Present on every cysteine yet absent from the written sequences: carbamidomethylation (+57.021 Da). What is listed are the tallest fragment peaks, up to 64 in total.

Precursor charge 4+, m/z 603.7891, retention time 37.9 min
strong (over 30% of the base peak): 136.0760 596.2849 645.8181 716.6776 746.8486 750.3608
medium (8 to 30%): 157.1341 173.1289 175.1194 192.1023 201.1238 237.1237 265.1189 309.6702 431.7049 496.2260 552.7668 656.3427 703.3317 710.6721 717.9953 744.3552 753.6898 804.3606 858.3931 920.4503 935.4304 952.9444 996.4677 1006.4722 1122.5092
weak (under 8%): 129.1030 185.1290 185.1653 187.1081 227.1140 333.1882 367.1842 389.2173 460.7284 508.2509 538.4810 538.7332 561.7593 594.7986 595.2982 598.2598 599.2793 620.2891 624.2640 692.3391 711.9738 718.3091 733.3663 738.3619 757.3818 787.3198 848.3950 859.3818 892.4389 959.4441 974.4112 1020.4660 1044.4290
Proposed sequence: YTSRPSLDSDVSLEEDRESAR
Assignment confidence: firm
Calculated mass: 2411.1201 Da | Intensity explained: 73% | Bond coverage: 16 of 20 | Protein match: Voltage-dependent L-type calcium channel subunit beta-3 (CACNB3, P54284) | Species: Homo sapiens | Precursor neutral mass: 2411.127 Da
Peak identities:
y(1) 175.1194
y(3) 333.1882
y(5)++ 309.6702
y(6) 733.3663
y(6)++ 367.1842
y(7)++ 431.7049
y(8)++ 496.2260
y(9)++ 552.7668
y(10)++ 596.2849
y(11)++ 645.8181
y(12)++ 703.3317
y(13)++ 746.8486
y(14)++ 804.3606
y(17)++ 952.9444
y(19)+++ 716.6776
y(20)+++ 750.3608
b(2) 265.1189
b(4) 508.2509
b(6) 692.3391
b(8) 920.4503
b(8)++ 460.7284
b(10) 1122.5092
b(10)++ 561.7593
y(8)-NH3 974.4112
a(2) 237.1237
SL-CO internal 173.1289
VS internal 187.1081
SL internal 201.1238
imm. Y 136.0760

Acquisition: Species: Homo sapiens. The fragmentation method was HCD.